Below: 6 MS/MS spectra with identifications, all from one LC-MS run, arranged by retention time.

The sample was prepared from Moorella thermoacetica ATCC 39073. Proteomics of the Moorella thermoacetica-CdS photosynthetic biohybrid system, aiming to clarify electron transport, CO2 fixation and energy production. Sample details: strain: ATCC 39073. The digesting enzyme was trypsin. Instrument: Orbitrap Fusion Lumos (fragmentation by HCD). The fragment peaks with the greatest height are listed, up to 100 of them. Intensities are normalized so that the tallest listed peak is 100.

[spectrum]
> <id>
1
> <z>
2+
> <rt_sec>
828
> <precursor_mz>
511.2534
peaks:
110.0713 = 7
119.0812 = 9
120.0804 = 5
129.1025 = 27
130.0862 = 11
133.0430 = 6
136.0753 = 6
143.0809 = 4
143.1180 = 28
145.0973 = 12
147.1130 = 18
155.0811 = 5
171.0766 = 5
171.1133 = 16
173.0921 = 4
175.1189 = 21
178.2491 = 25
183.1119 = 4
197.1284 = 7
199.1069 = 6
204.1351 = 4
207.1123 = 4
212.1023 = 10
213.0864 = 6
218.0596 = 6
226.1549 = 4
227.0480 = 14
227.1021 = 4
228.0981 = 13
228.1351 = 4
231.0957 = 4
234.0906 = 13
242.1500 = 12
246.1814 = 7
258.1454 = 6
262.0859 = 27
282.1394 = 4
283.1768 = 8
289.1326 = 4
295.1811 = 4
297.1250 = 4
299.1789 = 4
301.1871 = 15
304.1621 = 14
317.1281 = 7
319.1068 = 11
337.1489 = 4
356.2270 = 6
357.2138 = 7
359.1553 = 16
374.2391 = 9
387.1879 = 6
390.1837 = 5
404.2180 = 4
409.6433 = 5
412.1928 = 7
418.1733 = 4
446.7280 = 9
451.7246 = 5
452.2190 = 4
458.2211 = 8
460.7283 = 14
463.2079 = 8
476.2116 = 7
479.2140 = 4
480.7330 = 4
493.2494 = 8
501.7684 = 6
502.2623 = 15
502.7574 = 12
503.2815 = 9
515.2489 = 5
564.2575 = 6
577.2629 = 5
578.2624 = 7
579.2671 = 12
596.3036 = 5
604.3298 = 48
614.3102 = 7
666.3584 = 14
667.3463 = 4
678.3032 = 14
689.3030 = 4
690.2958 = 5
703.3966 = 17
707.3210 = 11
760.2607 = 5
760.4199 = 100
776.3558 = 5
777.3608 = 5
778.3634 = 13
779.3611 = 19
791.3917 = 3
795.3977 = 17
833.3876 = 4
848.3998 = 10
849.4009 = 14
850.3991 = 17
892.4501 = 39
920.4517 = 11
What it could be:
* TC[+57.0215]GVTEQVK, 99%
Modifications: carbamidomethylation on C2
Matched intensity: 38%
Labelled peaks:
129.1025,y_1-H2O
130.0862,y_1-NH3
133.0430,imm. C(cam)
147.1130,y_1
234.0906,a_2
246.1814,y_2
258.1454,int(GVT)
262.0859,b_2
317.1281,int(C[+57.0215]GV)
319.1068,b_3
356.2270,y_3-H2O
357.2138,y_3-NH3
359.1553,int(TEQ)
374.2391,y_3
387.1879,int(GVTE)
390.1837,a_4
418.1733,b_4
451.7246,y_8-H2O(2+)
452.2190,y_8-NH3(2+)
458.2211,int(VTEQ)
460.7283,y_8(2+)
503.2815,y_4
604.3298,y_5
703.3966,y_6
760.4199,y_7
920.4517,y_8

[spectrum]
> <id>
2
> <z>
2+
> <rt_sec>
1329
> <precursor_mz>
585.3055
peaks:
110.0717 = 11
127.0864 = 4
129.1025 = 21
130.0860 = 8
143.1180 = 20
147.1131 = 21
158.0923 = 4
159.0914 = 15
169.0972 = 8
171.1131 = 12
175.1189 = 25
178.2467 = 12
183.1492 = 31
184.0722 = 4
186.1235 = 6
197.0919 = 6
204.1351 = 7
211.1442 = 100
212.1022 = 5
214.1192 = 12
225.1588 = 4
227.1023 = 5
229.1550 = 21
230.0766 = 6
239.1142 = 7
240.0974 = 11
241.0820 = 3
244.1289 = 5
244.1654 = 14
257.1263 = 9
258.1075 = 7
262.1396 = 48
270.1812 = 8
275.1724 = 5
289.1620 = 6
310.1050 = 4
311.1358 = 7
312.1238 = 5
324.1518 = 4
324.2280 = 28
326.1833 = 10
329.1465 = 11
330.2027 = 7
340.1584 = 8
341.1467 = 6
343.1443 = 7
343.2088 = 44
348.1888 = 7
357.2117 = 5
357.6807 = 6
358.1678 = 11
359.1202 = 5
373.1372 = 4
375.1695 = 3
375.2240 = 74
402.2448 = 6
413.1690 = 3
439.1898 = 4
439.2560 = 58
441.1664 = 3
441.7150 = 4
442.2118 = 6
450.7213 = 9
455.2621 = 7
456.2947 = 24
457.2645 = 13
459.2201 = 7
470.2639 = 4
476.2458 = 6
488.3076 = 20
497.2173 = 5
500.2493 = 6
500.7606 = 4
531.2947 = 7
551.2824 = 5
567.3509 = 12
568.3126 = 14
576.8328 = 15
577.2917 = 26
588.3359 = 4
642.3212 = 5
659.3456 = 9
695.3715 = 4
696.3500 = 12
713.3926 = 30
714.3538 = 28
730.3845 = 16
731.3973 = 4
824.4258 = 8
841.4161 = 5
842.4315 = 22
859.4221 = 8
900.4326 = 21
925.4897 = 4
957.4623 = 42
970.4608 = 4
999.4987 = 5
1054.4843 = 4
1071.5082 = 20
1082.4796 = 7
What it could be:
* GLVWHTQGSGK, 99%
Modifications: none
Matched intensity: 21%
Labelled peaks:
110.0717,imm. H
129.1025,y_1-H2O
130.0860,y_1-NH3
143.1180,a_2
147.1131,y_1
159.0914,imm. W
171.1131,b_2
186.1235,y_2-H2O
204.1351,y_2
270.1812,b_3
348.1888,y_4
357.6807,y_7(2+)
441.7150,y_8-H2O(2+)
442.2118,y_8-NH3(2+)
450.7213,y_8(2+)
459.2201,y_5-NH3
476.2458,y_5
500.2493,y_9(2+)
577.2917,y_6
696.3500,y_7-H2O
714.3538,y_7
900.4326,y_8
999.4987,y_9
Likely also present: VNDEQELPAR (2+), giving y_1 175.1189, b_2 214.1192, b_3 329.1465, y_3 343.2088, y_4 456.2947, y_6 713.3926, y_8 957.4623, y_9 1071.5082

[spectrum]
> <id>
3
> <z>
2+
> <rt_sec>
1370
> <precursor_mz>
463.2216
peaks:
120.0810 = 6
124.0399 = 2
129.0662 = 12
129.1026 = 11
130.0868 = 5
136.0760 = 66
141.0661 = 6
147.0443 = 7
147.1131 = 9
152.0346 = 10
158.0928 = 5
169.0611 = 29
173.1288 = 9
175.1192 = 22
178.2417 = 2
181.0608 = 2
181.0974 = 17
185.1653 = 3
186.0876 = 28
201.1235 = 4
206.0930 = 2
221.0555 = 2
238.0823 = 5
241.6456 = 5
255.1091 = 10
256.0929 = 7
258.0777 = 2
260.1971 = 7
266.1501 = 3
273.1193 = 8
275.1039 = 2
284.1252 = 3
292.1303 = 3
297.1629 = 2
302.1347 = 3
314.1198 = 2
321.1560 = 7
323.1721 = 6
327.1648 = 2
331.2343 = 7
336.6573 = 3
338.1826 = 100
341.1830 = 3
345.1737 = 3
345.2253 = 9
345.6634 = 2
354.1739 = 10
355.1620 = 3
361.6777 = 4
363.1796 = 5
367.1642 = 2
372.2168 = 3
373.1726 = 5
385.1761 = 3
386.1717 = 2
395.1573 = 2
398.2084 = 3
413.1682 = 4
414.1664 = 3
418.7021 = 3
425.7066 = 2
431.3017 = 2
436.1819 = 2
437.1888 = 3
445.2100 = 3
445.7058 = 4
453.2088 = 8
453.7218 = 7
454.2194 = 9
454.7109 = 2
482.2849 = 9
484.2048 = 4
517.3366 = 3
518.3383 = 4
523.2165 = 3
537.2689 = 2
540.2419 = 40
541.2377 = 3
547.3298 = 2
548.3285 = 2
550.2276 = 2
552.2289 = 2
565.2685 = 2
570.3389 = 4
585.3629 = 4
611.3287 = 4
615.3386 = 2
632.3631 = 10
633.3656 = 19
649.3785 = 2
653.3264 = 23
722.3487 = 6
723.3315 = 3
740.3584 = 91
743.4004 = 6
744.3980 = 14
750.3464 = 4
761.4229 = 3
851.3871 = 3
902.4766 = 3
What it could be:
* GQSLSDYR, 99%
Modifications: none
Matched intensity: 59%
Labelled peaks:
136.0760,imm. Y
158.0928,a_2
169.0611,b_2-NH3
173.1288,int(SL-CO)
175.1192,y_1
186.0876,b_2
201.1235,int(SL)
255.1091,b_3-H2O
256.0929,b_3-NH3
273.1193,b_3
321.1560,y_2-NH3
327.1648,y_5(2+)
338.1826,y_2
361.6777,y_6-H2O(2+)
425.7066,y_7-H2O(2+)
436.1819,y_3-NH3
453.2088,y_3
454.2194,p-H2O(2+)
454.7109,p-NH3(2+)
523.2165,y_4-NH3
540.2419,y_4
653.3264,y_5
722.3487,y_6-H2O
723.3315,y_6-NH3
740.3584,y_6
851.3871,y_7-NH3

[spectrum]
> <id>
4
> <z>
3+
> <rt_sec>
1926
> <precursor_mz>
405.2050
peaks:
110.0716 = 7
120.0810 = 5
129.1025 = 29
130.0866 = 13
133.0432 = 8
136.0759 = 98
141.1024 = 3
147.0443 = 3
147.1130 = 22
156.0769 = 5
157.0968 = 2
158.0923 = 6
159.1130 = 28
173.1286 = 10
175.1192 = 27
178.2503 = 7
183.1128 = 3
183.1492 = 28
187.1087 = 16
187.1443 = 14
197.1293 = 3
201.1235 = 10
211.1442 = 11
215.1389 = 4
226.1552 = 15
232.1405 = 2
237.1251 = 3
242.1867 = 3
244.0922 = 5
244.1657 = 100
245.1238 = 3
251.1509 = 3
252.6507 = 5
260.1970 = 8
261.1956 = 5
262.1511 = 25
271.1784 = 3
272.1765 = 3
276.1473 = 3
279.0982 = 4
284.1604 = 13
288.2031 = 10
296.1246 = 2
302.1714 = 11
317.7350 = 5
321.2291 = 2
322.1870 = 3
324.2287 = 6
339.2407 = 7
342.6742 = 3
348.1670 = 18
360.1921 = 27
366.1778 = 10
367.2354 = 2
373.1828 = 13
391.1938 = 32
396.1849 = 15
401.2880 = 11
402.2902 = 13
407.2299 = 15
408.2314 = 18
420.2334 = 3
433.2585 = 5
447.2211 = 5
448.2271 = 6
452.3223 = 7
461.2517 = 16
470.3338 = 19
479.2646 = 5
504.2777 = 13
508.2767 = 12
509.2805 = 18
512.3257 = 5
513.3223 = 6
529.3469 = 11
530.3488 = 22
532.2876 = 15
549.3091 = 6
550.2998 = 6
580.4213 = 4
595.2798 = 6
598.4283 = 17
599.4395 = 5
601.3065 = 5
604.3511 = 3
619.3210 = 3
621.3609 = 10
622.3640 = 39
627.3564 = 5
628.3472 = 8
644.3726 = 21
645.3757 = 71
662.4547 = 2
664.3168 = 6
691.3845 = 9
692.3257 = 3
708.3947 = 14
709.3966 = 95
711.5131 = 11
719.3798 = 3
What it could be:
* EVHLAC[+57.0215]LESR, 99%
Modifications: carbamidomethylation on C6
Matched intensity: 17%
Labelled peaks:
110.0716,imm. H
133.0432,imm. C(cam)
158.0923,y_1-NH3
175.1192,y_1
201.1235,a_2
245.1238,y_2-NH3
262.1511,y_2
348.1670,b_3-H2O
366.1778,b_3
373.1828,y_3-H2O
391.1938,y_3
461.2517,b_4-H2O
479.2646,b_4
504.2777,y_4
532.2876,b_5-H2O
550.2998,b_5
692.3257,b_6-H2O
Likely also present: VSLTYPK (2+), giving y_1 147.1130, b_2 187.1087, y_2 244.1657, y_3 407.2299, y_4 508.2767, y_5 621.3609, y_6 708.3947

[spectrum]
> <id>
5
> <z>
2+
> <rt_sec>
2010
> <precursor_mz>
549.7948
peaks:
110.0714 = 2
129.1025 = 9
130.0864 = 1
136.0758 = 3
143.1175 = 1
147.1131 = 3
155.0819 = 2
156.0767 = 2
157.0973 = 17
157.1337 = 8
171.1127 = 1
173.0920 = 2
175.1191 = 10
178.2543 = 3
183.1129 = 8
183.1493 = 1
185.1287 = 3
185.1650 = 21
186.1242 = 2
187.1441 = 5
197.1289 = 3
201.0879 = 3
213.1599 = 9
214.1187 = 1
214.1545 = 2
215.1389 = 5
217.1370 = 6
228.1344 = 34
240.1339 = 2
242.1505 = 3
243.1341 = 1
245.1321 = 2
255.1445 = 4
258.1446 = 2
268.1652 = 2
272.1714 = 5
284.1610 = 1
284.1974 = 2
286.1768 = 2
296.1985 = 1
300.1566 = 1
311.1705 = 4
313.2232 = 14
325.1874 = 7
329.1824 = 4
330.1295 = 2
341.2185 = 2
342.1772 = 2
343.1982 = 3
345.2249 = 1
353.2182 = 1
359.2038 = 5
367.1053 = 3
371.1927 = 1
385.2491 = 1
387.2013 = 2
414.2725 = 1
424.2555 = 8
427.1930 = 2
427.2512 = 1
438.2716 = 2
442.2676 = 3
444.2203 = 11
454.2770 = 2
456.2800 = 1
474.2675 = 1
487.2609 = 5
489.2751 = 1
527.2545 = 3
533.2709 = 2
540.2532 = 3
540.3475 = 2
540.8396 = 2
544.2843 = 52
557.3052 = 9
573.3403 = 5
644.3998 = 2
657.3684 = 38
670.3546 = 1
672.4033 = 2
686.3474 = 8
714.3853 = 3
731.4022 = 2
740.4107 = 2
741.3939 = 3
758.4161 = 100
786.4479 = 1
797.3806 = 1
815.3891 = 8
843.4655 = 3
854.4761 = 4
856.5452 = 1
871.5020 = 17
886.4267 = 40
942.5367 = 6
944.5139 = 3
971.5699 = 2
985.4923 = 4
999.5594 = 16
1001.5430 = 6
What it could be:
* LVAEEIGPDR, 98%
Modifications: none
Matched intensity: 20%
Labelled peaks:
175.1191,y_1
185.1650,a_2
213.1599,b_2
284.1974,b_3
387.2013,y_3
427.1930,y_4-NH3
444.2203,y_4
557.3052,y_5
686.3474,y_6
797.3806,y_7-H2O
815.3891,y_7
886.4267,y_8
985.4923,y_9
Likely also present: VGAITIGQSPR (2+), giving b_2 157.0973, b_3 228.1344, y_2 272.1714, b_4 341.2185, y_3 359.2038, b_5 442.2676, y_4 487.2609, y_5 544.2843, y_6 657.3684, y_7 758.4161, y_8 871.5020, y_9 942.5367, y_10 999.5594

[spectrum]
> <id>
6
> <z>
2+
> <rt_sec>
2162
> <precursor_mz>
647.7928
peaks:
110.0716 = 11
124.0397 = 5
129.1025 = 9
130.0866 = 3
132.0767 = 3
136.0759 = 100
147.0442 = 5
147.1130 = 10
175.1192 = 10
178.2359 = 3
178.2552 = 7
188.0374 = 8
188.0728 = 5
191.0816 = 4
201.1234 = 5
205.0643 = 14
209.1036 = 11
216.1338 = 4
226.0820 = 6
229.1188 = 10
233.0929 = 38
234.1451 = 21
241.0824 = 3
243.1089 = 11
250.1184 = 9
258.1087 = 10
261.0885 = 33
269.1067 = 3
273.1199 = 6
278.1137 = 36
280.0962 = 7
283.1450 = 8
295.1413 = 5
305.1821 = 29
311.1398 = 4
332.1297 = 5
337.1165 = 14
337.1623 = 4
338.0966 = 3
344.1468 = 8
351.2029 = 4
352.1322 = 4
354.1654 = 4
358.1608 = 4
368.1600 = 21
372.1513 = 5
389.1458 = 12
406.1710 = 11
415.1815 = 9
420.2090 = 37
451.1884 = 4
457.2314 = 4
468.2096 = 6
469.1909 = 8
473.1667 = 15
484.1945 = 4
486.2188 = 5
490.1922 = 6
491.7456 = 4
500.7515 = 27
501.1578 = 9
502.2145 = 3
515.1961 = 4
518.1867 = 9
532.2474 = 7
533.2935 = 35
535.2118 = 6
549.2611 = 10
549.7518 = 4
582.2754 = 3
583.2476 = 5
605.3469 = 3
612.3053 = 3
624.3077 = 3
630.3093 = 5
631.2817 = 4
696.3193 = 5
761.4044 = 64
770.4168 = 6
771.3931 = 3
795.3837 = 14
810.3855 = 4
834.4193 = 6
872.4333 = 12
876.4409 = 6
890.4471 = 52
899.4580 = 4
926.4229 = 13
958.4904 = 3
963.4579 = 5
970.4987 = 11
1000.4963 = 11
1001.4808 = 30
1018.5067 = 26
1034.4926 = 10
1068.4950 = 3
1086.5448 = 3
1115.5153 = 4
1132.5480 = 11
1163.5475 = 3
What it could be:
* MEAENDLM[+15.9949]AVR, 90%
Modifications: oxidation on M8
Matched intensity: 12%
Species: Neomoorella thermoacetica
Labelled peaks:
175.1192,y_1
233.0929,a_2
261.0885,b_2
332.1297,b_3
582.2754,y_10(2+)
605.3469,y_5
770.4168,y_7-CH4SO
834.4193,y_7
899.4580,y_8-CH4SO
963.4579,y_8
970.4987,y_9-CH4SO
1034.4926,y_9
1163.5475,y_10
Likely also present: YNQEIDIDASK (2+), giving y_1 147.1130, y_2 234.1451, b_2 278.1137, y_3 305.1821, b_3 406.1710, y_4 420.2090, y_5 533.2935, y_7 761.4044, y_8 890.4471, y_9 1018.5067, y_10 1132.5480